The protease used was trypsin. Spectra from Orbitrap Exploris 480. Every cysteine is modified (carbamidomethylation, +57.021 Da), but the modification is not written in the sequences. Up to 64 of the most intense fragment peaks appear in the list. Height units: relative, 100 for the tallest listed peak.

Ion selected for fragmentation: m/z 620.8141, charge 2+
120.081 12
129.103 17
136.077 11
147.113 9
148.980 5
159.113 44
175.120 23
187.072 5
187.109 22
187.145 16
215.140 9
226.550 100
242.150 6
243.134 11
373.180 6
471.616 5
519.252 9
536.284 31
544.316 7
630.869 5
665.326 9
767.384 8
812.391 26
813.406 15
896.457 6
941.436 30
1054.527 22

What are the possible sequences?
SVLEFEPYTR
Match confidence: confident
Not ruled out: none

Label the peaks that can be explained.
imm F (120.08); imm Y (136.08); a2 (159.11); y1 (175.12); b2 (187.11); int. LE-CO (215.14); int. LE (243.13); y4-NH3 (519.25); y4 (536.28); y5 (665.33); y6 (812.39); y7 (941.44); y8 (1054.53)

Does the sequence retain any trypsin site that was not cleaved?
None.

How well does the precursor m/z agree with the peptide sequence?
With a calculated m/z of 620.8141, the error comes to +0.1 ppm.

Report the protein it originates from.
Cytochrome P450 (DAEQUDRAFT_671483, A0A165PL26, Daedalea quercina), residues 144 to 153 (shared; other genes: 3).

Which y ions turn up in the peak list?
y1, y4, y5, y6, y7 and y8.